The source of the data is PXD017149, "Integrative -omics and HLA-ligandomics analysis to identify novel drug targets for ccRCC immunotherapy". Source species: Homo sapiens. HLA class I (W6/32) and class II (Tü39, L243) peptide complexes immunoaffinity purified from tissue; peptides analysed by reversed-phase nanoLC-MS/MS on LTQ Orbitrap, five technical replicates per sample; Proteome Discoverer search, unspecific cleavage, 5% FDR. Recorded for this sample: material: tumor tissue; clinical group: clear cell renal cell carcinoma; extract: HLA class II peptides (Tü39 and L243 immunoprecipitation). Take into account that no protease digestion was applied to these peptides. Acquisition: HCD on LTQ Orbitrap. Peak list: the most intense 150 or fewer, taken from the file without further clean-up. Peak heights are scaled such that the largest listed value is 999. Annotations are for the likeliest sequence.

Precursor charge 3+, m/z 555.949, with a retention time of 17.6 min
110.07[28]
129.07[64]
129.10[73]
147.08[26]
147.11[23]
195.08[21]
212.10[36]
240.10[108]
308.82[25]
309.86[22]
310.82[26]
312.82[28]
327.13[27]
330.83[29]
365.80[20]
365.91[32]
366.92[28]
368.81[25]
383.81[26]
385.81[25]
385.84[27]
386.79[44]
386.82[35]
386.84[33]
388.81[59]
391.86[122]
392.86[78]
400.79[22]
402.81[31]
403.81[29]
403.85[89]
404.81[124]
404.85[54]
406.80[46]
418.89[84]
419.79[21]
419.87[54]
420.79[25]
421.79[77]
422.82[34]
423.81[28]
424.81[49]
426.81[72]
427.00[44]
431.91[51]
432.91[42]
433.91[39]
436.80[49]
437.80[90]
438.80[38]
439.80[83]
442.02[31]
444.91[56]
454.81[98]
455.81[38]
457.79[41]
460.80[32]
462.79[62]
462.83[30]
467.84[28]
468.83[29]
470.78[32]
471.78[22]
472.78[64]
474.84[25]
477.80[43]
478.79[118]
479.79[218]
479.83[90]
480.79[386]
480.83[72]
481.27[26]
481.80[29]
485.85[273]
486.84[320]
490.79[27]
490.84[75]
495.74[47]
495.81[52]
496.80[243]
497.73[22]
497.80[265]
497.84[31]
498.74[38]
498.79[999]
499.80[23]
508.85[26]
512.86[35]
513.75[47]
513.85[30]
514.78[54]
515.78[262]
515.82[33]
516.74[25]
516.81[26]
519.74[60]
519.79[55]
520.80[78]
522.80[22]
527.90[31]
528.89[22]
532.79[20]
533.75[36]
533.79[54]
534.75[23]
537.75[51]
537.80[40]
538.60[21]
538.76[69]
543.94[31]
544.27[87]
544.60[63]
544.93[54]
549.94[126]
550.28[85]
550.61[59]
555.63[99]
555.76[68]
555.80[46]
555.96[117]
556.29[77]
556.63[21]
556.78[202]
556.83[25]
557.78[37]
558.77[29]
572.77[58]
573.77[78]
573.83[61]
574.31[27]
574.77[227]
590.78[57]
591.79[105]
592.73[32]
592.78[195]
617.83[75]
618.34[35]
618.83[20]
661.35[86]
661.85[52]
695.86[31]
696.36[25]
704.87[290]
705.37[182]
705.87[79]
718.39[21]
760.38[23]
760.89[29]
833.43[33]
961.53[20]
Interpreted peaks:
129.10: y1-18
147.11: y1
240.10: b2-18
327.13: b3-18
481.27: y8^2
538.76: b10^2
549.94: precursor-18^3
550.28: precursor-18^3 13C
550.61: precursor-18^3 13C2
574.31: y10^2
617.83: y11^2
618.34: y11^2 13C
618.83: y11^2 13C2
661.35: y12^2
661.85: y12^2 13C
695.86: y13-18^2
696.36: y13-18^2 13C
704.87: y13^2
705.37: y13^2 13C
705.87: y13^2 13C2
833.43: y7
961.53: y8
Putative peptide: EQSSSSVKKDETNVK
Conf.: strong, 90%
PTMs: none
Elemental formula: C67H116N20O29
Calculated monoisotopic mass: 1664.8217 Da
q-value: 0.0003
Source protein: Heterogeneous nuclear ribonucleoproteins C1/C2 (HNRNPC, P07910)
Location: 236-250
Measured neutral mass: 1664.825 Da
Order taken from the database: E1-Q2, S6-V7, K9-D10, E11-V14